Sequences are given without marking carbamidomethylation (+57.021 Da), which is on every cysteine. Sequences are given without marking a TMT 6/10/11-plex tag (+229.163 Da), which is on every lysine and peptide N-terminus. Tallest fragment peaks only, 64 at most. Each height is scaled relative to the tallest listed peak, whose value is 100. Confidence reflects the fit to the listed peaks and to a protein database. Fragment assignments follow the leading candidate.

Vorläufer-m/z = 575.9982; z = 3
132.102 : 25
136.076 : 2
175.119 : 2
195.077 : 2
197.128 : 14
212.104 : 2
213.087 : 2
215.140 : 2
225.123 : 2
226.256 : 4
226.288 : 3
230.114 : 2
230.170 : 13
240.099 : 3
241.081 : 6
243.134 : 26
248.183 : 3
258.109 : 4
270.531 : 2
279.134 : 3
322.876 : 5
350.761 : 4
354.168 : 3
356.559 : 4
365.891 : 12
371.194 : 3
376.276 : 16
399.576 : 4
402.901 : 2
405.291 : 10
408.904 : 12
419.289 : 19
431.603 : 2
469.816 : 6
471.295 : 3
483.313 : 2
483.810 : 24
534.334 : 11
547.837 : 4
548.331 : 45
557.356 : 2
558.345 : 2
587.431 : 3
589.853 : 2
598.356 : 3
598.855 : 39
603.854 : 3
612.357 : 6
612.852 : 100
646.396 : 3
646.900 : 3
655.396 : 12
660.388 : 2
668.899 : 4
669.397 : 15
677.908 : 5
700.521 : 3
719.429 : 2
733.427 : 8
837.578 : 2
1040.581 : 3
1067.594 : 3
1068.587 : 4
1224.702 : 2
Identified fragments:
132.10  y(1) +L
587.43  b(1) +K
700.52  b(2) +L
350.76  b(2)²⁺
837.58  b(3) +H
419.29  b(3)²⁺
483.81  b(4)²⁺ +E
548.33  b(5)²⁺ +E
1224.70  b(6) +E
612.85  b(6)²⁺
669.40  b(7)²⁺ +I
733.43  b(8)²⁺ +Q
243.13  y(2)-H2O
371.19  y(3)-H2O
603.85  b(6)-H2O²⁺
660.39  b(7)-H2O²⁺
230.11  QE-CO internal
240.10  QE-H2O internal
258.11  QE internal
230.17  intact tag
Proposed sequence: KLHEEEIQEL
Assignment confidence: firm
Precursor mass error: +0.8 ppm | Taxon: Homo sapiens | Precursor neutral mass: 1724.973 Da | Cleavage: one end was not made by the enzyme | Order not shown by the fragments: none

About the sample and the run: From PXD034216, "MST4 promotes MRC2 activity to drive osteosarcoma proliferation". The sample was taken from Homo sapiens. Experimental condition: strain: SaOS-2; material: osteosarcoma cells; tmt mix: MST4 overexpression and empty vector control, three replicates each. Cleaved with trypsin. Mass spectrometer Orbitrap Fusion, fragmentation HCD.